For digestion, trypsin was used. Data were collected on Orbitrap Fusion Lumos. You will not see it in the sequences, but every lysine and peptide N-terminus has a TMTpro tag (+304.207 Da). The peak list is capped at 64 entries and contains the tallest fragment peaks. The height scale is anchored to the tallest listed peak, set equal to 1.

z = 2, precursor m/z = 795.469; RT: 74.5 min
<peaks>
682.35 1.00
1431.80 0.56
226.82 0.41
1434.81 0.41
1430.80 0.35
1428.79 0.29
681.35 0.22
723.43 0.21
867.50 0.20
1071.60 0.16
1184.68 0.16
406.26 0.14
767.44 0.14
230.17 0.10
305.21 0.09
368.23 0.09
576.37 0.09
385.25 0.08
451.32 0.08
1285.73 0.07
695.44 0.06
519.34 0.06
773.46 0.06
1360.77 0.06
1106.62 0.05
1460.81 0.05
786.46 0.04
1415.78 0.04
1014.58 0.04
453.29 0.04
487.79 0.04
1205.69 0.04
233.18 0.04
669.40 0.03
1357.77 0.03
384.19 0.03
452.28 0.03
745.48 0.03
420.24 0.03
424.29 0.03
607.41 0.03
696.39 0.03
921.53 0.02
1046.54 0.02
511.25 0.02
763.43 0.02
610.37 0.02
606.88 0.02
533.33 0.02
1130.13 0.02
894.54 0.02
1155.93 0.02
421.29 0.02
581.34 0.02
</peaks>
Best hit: TIGFPTANVPLR
Conf.: very strong, 99%
PTMs: only the fixed ones
Theoretical neutral mass: 1588.9262 Da
Backbone bonds with an ion: 7 of 11
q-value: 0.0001
Measured neutral mass: 1588.923 Da
Order not shown by the fragments: P5-T6, A7-N8, P10-R12
Fragment matches:
305.21,whole tag
368.23,y3-NH3
384.19,int(PTAN)
385.25,y3
406.26,b1
519.34,b2
576.37,b3
581.34,y5-NH3
669.40,y6
695.44,a4
723.43,b4
786.46,precursor-H2O++
867.50,y8
921.53,b6
1014.58,y9
1071.60,y10
1106.62,b8
1184.68,y11
1205.69,b9